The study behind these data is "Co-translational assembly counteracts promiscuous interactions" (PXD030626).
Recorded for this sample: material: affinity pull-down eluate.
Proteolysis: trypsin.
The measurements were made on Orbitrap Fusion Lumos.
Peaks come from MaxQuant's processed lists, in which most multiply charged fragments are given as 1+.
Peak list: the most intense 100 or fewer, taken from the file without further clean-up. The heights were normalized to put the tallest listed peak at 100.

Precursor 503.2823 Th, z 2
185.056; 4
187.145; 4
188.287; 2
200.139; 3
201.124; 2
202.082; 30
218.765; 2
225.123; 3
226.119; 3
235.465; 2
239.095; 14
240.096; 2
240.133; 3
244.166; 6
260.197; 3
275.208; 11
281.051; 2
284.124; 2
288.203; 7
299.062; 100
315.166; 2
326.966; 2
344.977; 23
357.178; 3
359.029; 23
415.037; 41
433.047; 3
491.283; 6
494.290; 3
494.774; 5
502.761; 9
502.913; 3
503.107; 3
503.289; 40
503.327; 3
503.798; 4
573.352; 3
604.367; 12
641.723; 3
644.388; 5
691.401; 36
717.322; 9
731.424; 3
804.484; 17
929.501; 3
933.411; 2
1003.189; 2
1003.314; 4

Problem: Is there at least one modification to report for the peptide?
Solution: No, none.

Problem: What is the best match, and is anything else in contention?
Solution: SNLSLTDKK - secure, 99%

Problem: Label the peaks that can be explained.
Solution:
275.208 y2
491.283 y4
604.367 y5
691.401 y6
804.484 y7
202.082 b2
315.166 b3
185.056 b2-NH3
494.774 precursor-NH3++
503.289 precursor++
503.798 precursor++ M+1